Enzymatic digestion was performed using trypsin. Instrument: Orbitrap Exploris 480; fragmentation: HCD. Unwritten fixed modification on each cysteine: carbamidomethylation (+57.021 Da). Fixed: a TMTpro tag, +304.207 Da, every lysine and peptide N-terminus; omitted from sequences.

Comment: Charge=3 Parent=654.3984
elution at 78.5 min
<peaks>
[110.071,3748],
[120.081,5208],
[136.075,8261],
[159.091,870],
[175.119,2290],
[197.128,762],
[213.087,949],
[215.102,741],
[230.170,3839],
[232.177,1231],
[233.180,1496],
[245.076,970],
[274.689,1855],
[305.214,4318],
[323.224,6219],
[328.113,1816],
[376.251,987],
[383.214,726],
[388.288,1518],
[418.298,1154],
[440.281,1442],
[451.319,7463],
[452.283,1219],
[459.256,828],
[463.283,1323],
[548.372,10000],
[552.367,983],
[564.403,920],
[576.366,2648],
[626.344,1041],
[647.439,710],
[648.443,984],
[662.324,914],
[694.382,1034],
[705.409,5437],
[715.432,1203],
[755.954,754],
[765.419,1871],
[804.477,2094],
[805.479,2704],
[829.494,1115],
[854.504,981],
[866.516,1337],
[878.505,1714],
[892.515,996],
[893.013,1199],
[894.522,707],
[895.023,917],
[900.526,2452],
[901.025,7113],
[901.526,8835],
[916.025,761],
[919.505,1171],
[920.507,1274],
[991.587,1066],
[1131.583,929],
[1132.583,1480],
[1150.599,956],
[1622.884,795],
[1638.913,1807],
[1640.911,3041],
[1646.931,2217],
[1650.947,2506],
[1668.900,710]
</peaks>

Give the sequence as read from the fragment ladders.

With a charge of 3+, the precursor at m/z 654.3984 amounts to 1960.173 Da as a neutral molecule.

In the y series, reading runs from the C-terminus and begins at water plus a proton (19.018):
y1 451.319: +432.301 = K(+304.21)
y2 552.367: +101.048 = T
y3 715.432: +163.065 = Y
Between the last y ion and the whole peptide (MH+): 1245.75 = an unresolved gap

b ions in order from the N-terminus, measured from a proton (1.007):
b1 452.283: +451.276 = F with the terminal +304.21
b3 694.382: +242.099 = possibly N + Q
b4 765.419: +71.037 = A
b5 878.505: +113.086 = L/I
b6 991.587: +113.082 = L/I

From b 991.587, y 715.432 and the neutral mass: 255.17 = possibly R + V

Sequence with mass gaps: F(242.099 Da)ALL(255.17 Da)YTK. Mass does not tell L from I, so L stands for either.

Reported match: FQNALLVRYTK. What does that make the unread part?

Gap 242.099 -> QN (242.102)
Gap 255.17 -> VR (255.170)
The whole peptide comes to 1960.176 Da, against 1960.173 measured.

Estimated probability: 0.99
Annotated peaks: imm. F = 120.081, imm. Y = 136.075, cleaved tag = 305.214, y1+ = 451.319, b1+ = 452.283, y2+ = 552.367, b3+ = 694.382, b9++ = 705.409, y3+ = 715.432, b4+ = 765.419, y4-NH3+ = 854.504, b5+ = 878.505, b6+ = 991.587